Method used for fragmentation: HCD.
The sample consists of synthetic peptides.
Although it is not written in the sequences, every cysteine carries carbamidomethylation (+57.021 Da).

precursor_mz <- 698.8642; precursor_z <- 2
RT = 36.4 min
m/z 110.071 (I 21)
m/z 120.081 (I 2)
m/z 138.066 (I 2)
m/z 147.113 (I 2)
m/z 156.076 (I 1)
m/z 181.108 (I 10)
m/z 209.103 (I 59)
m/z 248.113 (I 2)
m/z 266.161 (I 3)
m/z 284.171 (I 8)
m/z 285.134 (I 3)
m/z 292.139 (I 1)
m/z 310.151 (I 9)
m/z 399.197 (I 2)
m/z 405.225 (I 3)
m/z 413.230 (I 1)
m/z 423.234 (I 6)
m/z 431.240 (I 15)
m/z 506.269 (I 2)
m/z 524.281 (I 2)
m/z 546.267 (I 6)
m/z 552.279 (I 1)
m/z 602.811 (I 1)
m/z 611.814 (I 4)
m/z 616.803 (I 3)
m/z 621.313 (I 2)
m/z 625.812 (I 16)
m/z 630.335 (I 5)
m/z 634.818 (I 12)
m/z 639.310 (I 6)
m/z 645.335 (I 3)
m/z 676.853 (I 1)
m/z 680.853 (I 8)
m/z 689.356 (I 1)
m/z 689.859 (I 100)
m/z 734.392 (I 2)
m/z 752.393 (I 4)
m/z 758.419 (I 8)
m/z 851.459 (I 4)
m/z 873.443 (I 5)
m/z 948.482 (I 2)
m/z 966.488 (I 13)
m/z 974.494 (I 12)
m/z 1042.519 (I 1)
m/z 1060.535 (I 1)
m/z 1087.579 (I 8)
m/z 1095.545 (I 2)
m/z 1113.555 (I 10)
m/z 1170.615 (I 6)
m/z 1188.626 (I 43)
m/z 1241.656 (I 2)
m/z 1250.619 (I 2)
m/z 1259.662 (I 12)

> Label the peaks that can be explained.
147.113: y1 | 284.171: y2 | 431.240: y3 | 546.267: y4 | 645.335: y5 | 758.419: y6 | 873.443: y7 | 974.494: y8 | 1087.579: y9 | 1188.626: y10 | 1259.662: y11 | 630.335: y11²⁺ | 209.103: b2 | 310.151: b3 | 423.234: b4 | 524.281: b5 | 639.310: b6 | 752.393: b7 | 851.459: b8 | 966.488: b9 | 1113.555: b10 | 1250.619: b11 | 625.812: b11²⁺ | 266.161: y2-H2O | 413.230: y3-H2O | 1170.615: y10-H2O | 1241.656: y11-H2O | 292.139: b3-H2O | 405.225: b4-H2O | 506.269: b5-H2O | 948.482: b9-H2O | 1095.545: b10-H2O | 616.803: b11-H2O²⁺ | 181.108: a2 | 689.859: prec-H2O²⁺ | 285.134: internal FH | 110.071: Imm-H | 120.081: Imm-F

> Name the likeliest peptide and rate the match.
HATLTDLVDFHK
Confidence: 0.99

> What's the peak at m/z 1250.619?
The identity of the m/z 1250.619 peak is b11: the first 11 residues (HATLTDLVDFH), charge 1+.

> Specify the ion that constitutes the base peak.
The m/z 689.859 peak is prec-H2O²⁺, meaning the whole peptide after loss of water.